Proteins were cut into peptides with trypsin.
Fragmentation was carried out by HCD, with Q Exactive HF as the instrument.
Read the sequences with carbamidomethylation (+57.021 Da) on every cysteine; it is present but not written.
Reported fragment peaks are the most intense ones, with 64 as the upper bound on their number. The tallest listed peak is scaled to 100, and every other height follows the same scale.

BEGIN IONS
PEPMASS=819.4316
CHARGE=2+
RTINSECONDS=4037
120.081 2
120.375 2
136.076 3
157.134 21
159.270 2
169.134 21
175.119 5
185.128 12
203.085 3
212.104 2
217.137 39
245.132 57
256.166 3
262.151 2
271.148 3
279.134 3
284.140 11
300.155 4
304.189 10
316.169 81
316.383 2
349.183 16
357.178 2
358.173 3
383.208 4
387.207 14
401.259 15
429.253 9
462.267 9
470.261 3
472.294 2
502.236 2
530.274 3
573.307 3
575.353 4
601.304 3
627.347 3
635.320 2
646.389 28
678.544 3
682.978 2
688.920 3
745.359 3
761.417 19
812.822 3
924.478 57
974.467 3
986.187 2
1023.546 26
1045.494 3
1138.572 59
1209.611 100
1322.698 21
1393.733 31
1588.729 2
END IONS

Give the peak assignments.
  175.119 y1 +R
  262.151 y2 +S
  349.183 y3 +S
  462.267 y4 +I
  575.353 y5 +L
  646.389 y6 +A
  761.417 y7 +D
  924.478 y8 +Y
  1023.546 y9 +V
  1138.572 y10 +D
  1209.611 y11 +A
  1322.698 y12 +I
  1393.733 y13 +A
  245.132 b2 +LM
  316.169 b3 +A
  429.253 b4 +I
  974.467 b9-H2O
  1045.494 b10-H2O
  217.137 a2
  401.259 a4
  157.134 AI-CO internal
  185.128 AI internal
  203.085 MA internal
  256.166 AIA internal
  300.155 IAD internal
  387.207 MAIA internal
  136.076 imm(Y)

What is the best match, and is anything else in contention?
LMAIADVYDALISSR [99%]

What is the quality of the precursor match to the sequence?
Theoretical m/z 819.4320; mass error -0.5 ppm.

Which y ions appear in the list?
y1, y2, y3, y4, y5, y6, y7, y8, y9, y10, y11, y12 and y13.

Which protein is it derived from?
Regulatory components of sensory transduction system (slr2100, P73928), residues 305 to 319.